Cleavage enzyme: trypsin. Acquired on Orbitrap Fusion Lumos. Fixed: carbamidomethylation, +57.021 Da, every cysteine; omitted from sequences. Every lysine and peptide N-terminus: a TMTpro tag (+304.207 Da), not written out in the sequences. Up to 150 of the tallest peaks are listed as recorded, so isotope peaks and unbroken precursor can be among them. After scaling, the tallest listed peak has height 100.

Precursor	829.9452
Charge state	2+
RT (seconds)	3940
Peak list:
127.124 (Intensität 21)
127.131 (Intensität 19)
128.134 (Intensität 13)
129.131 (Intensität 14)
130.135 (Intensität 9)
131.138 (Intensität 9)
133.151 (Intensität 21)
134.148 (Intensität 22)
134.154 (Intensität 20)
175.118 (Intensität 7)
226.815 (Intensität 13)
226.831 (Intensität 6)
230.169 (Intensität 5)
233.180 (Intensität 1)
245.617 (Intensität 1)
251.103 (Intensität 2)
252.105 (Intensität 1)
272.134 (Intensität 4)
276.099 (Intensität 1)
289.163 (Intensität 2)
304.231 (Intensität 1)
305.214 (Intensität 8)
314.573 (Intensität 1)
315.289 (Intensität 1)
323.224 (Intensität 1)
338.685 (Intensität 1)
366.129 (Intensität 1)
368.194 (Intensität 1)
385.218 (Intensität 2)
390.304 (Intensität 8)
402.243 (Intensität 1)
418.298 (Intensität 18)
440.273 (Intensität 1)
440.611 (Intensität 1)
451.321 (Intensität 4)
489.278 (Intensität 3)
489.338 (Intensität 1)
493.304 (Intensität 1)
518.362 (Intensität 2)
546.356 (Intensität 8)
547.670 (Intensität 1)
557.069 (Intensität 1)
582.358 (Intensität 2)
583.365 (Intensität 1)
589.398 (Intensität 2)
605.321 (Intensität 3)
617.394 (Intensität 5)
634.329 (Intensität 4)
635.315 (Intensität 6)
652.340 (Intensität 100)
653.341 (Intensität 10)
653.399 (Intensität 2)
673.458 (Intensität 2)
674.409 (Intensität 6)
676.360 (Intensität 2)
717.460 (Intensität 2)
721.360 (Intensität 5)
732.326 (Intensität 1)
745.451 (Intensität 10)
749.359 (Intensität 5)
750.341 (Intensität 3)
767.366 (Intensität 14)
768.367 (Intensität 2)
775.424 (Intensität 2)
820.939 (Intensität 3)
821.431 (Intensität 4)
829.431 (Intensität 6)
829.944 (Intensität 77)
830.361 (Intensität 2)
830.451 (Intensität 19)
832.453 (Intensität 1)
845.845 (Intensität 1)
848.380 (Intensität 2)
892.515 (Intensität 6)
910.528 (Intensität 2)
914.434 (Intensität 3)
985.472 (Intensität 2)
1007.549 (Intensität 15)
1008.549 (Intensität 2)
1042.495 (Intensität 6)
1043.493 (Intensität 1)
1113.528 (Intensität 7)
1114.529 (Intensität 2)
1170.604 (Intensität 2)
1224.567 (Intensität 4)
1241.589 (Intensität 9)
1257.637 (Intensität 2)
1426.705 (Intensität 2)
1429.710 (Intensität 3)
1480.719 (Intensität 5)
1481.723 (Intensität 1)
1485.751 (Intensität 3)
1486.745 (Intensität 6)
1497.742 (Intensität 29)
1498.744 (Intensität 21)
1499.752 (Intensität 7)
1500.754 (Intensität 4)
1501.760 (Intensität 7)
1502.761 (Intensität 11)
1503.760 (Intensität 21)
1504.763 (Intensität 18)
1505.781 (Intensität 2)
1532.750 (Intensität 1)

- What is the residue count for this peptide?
  It contains 12 residues.

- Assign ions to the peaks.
  y5 (652.340), precursor^2 (829.944), reporter (134.148), reporter (127.124), reporter (133.151), reporter (134.154), precursor^2 isotope (830.451), reporter (127.131), b1 (418.298), b7 (1007.549), reporter (129.131), y6 (767.366), reporter (128.134), b5 (745.451), y5 isotope (653.341), reporter (131.138), y11 (1241.589), reporter (130.135), a1 (390.304), b2 (546.356), whole tag (305.214), y10 (1113.528), y1 (175.118), y5-NH3 (635.315), y9 (1042.495), b6 (892.515), b4 (674.409), b3 (617.394), y6-H2O (749.359), precursor-NH3^2 (821.431), y2-NH3 (272.134), y5-H2O (634.329), y11-NH3 (1224.567), y6-NH3 (750.341), y4 (489.278), y7 (914.434), precursor-H2O^2 (820.939), a5 (717.460), b7 isotope (1008.549), y3-NH3 (385.218), internal YS (251.103), b8 (1170.604), y10 isotope (1114.529), y2 (289.163), y6 isotope (768.367), a2 (518.362), y8 (985.472), b9 (1257.637), a3 (589.398), y9 isotope (1043.493), y3 (402.243), internal YS isotope (252.105), internal N[Deamidated]YS (366.129)

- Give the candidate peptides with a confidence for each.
  LQAGAFN[Deamidated]YSLNR
Confidence: secure, 99%

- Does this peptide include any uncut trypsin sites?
  Missed sites: 0.